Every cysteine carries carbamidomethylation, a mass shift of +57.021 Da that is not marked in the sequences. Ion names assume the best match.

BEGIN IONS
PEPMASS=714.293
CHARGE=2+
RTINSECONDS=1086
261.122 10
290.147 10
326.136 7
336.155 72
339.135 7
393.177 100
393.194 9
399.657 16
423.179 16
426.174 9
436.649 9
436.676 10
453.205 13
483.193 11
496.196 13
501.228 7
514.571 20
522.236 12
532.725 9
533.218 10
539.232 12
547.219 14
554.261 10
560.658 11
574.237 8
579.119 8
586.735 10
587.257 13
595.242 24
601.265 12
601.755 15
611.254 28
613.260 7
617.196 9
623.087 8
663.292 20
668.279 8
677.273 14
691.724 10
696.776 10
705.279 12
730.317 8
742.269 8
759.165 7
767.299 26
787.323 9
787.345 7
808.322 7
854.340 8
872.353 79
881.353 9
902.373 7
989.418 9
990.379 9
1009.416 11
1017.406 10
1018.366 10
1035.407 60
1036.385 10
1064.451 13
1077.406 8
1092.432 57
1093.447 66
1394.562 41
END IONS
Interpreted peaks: 336.155 y3, 393.177 y4, 730.317 y7, 339.135 b4, 426.174 b5, 483.193 b6, 611.254 b7, 872.353 b10, 436.676 b10^2+, 1035.407 b11, 1092.432 b12, 595.242 b13^2+, 767.299 b9-H2O, 854.340 b10-H2O, 1017.406 b11-H2O, 1018.366 b11-NH3, 586.735 b13-NH3^2+, 668.279 b14-NH3^2+, 705.279 p-H2O^2+, 261.122 int(PY)
Sequence: HGSGSGQSSSYGPYG
Conf.: 0.99
Molecular formula: C59H82N18O24; Share of listed intensity explained: 50%; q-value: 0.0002; From protein: Hornerin (HRNR, Q86YZ3); Location: 1954-1968; Precursor neutral mass: 1426.571 Da; Termini: one end was not made by the enzyme

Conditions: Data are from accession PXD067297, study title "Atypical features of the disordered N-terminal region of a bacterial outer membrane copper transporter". Derived from Caulobacter vibrioides NA1000. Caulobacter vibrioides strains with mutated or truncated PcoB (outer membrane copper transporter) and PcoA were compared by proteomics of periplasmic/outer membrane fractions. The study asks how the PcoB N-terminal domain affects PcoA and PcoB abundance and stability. Conditions of this sample: strain: NA1000; medium: PYE. Proteolysis was carried out with trypsin. Mass spectrometer used: timsTOF Pro.